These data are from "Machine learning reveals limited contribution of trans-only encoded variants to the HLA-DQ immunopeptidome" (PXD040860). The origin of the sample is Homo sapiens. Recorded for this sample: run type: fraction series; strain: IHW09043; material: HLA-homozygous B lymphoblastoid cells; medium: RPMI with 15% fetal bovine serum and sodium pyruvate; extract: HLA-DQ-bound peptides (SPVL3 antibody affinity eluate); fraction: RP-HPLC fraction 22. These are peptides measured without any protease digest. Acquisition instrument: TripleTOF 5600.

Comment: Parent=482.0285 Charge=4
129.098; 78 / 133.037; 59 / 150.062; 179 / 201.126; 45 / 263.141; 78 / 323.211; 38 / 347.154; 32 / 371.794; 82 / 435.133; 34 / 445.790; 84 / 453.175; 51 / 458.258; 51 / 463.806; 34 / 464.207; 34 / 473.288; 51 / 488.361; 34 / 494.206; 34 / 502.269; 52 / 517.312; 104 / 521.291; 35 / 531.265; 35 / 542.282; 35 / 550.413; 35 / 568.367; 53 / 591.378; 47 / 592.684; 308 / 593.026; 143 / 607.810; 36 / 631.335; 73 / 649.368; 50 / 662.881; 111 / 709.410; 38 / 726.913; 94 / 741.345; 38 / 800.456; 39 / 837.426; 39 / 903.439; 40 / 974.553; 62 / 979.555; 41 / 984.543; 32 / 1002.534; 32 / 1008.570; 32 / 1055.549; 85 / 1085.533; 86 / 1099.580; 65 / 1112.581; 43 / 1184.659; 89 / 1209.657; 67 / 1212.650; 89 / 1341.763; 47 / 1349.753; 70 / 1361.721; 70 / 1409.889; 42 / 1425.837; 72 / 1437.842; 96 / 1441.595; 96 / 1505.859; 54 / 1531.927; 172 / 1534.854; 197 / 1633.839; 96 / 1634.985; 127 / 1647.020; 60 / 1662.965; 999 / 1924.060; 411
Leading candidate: LASSKTVYTLFIIPQML (prob. 30%); RGRSRGRPSTGGGVVRGGR (prob. 10%)
Different peptides fit this precursor.
Annotated peaks, taking the likeliest candidate:
129.098; 78 (?) / 133.037; 59 (?) / 150.062; 179 (?) / 201.126; 45 (?) / 263.141; 78 (y2) / 323.211; 38 (?) / 347.154; 32 (?) / 371.794; 82 (?) / 435.133; 34 (?) / 445.790; 84 (?) / 453.175; 51 (?) / 458.258; 51 (?) / 463.806; 34 (?) / 464.207; 34 (?) / 473.288; 51 (?) / 488.361; 34 (?) / 494.206; 34 (?) / 502.269; 52 (?) / 517.312; 104 (?) / 521.291; 35 (?) / 531.265; 35 (?) / 542.282; 35 (?) / 550.413; 35 (?) / 568.367; 53 (?) / 591.378; 47 (?) / 592.684; 308 (?) / 593.026; 143 (?) / 607.810; 36 (?) / 631.335; 73 (?) / 649.368; 50 (?) / 662.881; 111 (b12²⁺) / 709.410; 38 (?) / 726.913; 94 (?) / 741.345; 38 (?) / 800.456; 39 (?) / 837.426; 39 (?) / 903.439; 40 (?) / 974.553; 62 (?) / 979.555; 41 (?) / 984.543; 32 (?) / 1002.534; 32 (?) / 1008.570; 32 (?) / 1055.549; 85 (?) / 1085.533; 86 (?) / 1099.580; 65 (?) / 1112.581; 43 (?) / 1184.659; 89 (?) / 1209.657; 67 (?) / 1212.650; 89 (?) / 1341.763; 47 (?) / 1349.753; 70 (?) / 1361.721; 70 (?) / 1409.889; 42 (?) / 1425.837; 72 (?) / 1437.842; 96 (b13) / 1441.595; 96 (?) / 1505.859; 54 (?) / 1531.927; 172 (?) / 1534.854; 197 (?) / 1633.839; 96 (?) / 1634.985; 127 (?) / 1647.020; 60 (?) / 1662.965; 999 (b15) / 1924.060; 411 (?)